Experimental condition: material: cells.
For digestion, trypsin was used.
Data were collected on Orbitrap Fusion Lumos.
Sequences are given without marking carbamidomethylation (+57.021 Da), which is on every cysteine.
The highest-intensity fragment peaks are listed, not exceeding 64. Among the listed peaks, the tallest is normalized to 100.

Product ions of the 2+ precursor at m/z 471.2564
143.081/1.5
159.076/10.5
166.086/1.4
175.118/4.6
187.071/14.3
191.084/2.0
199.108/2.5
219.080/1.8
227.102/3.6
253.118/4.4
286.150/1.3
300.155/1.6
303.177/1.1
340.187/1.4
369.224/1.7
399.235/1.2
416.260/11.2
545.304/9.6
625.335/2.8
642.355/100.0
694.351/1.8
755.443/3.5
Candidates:
  DALPELQR (99%)
Theoretical neutral mass: 940.4978 Da
Matched intensity: 92%
Order taken from the database: D1-A2
Peak annotations:
175.118  y1
303.177  y2
416.260  y3
545.304  y4
642.355  y5
755.443  y6
187.071  b2
300.155  b3
286.150  y2-NH3
399.235  y3-NH3
625.335  y5-NH3
159.076  a2
199.108  int PE-CO
227.102  int PE
340.187  int LPE